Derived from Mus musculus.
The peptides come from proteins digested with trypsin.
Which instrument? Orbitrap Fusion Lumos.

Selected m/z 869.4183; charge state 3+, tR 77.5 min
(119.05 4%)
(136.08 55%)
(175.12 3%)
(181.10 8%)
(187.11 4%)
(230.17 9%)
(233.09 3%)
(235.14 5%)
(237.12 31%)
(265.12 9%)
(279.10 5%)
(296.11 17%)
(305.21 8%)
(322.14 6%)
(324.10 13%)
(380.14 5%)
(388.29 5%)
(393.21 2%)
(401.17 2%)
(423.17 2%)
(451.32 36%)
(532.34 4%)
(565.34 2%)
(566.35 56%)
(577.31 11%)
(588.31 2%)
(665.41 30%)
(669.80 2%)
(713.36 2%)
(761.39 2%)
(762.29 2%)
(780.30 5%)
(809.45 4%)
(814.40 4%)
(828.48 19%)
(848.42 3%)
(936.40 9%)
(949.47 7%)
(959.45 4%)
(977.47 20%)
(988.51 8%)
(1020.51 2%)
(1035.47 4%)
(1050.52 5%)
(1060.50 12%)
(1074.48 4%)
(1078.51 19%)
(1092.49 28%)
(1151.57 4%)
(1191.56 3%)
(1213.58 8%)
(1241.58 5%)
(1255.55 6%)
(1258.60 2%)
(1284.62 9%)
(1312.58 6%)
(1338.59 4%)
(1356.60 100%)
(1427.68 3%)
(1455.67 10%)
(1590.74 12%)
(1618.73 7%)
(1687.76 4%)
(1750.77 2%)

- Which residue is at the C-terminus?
  Residue: lysine (K).

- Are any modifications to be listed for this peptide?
  Yes, it carries carbamidomethylation on C15 and a TMTpro tag on K19.

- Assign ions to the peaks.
  451.32 (y1+); 566.35 (y2+); 665.41 (y3+); 828.48 (y4+); 988.51 (y5+); 1151.57 (y6+); 265.12 (b2+); 322.14 (b3+); 577.31 (b5+); 761.39 (b7+); 848.42 (b8+); 977.47 (b9+); 1078.51 (b10+); 1241.58 (b11+); 1356.60 (b12+); 1455.67 (b13+); 1618.73 (b14+); 959.45 (b9-H2O+); 1060.50 (b10-H2O+); 1338.59 (b12-H2O+); 669.80 (b12-H2O++); 237.12 (a2+); 949.47 (a9+); 1050.52 (a10+); 1213.58 (a11+); 1427.68 (a13+); 1590.74 (a14+); 279.10 (internal YD); 296.11 (internal YC(cam)-CO); 324.10 (internal YC(cam)); 380.14 (internal TYD); 401.17 (internal PSSE); 423.17 (internal VYC(cam)); 136.08 (Y immonium); 305.21 (intact tag)

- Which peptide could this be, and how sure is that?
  {"TYGVRPSSETYDVYC(cam)YVDK(tmtpro)": "99%"}

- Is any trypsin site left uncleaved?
  The peptide contains none.

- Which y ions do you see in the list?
  y1, y2, y3, y4, y5 and y6.

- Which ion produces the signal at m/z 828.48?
  It is y4+ at m/z 828.48: the last 4 residues (YVDK), charge 1+.